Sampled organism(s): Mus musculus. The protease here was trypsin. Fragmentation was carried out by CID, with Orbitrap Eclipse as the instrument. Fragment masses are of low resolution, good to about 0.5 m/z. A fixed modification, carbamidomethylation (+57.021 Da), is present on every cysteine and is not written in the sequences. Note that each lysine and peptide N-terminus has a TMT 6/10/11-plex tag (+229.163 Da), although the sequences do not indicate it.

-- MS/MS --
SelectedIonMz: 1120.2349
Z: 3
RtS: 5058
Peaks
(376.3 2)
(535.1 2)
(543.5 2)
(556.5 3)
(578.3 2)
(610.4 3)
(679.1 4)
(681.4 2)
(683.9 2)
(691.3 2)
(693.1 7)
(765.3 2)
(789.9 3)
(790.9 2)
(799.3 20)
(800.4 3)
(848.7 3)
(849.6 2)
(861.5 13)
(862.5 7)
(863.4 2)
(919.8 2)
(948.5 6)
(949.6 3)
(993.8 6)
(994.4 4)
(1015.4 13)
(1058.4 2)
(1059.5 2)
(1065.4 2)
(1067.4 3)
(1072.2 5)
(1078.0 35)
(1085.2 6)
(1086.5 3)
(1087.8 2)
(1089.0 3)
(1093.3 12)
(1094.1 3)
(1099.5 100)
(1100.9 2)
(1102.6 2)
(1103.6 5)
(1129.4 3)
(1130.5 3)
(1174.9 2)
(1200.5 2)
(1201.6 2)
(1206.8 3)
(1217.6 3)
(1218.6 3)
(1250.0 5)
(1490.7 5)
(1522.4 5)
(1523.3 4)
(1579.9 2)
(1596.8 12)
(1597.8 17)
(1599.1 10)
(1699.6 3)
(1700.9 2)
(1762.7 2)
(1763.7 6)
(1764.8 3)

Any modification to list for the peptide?
Yes, it has oxidation on M6 and oxidation on M13.

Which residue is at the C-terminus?
Lysine, symbol K.

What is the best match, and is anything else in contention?
SPPVAM(+15.99)ETASTGM(+15.99)AAVPDALDHSPSSTLK - 0.99

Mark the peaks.
610.4	b_4
681.4	b_5
799.3	y_13^2
848.7	y_14^2
861.5	y_6
862.5	y_6 13C
948.5	y_7
949.6	y_7 13C
1058.4	b_8
1072.2	y_19^2
1129.4	b_9
1200.5	y_9
1201.6	y_9 13C
1596.8	y_13
1762.7	b_16

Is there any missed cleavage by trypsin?
Missed sites: 0.

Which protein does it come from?
Reticulon-1 (Rtn1, Q8K0T0), residues 70 to 98.

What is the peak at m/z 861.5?
m/z 861.5, ion y_6, the last 6 residues (PSSTLK), charge 1+.

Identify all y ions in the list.
y6, y7, y9, y13, y14 and y19.